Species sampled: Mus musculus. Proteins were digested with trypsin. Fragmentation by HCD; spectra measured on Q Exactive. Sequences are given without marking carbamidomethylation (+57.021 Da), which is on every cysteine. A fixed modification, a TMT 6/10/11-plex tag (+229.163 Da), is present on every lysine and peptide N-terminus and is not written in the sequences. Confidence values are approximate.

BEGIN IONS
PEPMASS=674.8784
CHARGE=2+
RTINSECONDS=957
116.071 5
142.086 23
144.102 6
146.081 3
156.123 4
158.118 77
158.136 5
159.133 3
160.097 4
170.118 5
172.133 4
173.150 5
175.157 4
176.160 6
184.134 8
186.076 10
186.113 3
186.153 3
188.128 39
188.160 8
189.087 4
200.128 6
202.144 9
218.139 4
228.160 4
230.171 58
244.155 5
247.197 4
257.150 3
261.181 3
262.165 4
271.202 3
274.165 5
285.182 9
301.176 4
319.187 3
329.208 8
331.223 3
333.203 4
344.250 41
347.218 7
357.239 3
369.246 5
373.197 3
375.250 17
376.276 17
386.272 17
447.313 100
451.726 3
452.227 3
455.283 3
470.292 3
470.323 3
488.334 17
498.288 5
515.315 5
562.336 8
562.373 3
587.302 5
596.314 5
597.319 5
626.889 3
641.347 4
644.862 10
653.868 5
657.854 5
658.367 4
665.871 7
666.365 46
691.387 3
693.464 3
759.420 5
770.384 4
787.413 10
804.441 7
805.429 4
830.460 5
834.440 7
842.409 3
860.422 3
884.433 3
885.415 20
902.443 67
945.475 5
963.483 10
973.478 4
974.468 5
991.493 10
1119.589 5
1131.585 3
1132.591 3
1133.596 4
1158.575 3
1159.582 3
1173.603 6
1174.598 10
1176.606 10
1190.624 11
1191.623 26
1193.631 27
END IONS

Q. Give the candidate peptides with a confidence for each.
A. REE[+14.0157]EDAK - probable

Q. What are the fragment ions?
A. 230.171 [whole tag]; 376.276 [y1]; 386.272 [b1]; 447.313 [y2]; 451.726 [b5++]; 498.288 [b2-NH3]; 515.315 [b2]; 562.336 [y3]; 641.347 [b3-NH3]; 658.367 [b3]; 665.871 [precursor-H2O++]; 666.365 [precursor-NH3++]; 691.387 [y4]; 759.420 [a4]; 770.384 [b4-NH3]; 787.413 [b4]; 834.440 [y5]; 884.433 [b5-H2O]; 885.415 [b5-NH3]; 902.443 [b5]; 945.475 [y6-H2O]; 963.483 [y6]; 973.478 [b6]

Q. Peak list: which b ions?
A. b1, b2, b3, b4, b5 and b6.

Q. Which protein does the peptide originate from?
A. Troponin T, fast skeletal muscle (Tnnt3, Q9QZ47), residues 142 to 148.

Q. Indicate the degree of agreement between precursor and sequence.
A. theoretical_mz=674.8773; error=+1.7 ppm.

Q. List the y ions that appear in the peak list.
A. y1, y2, y3, y4, y5 and y6.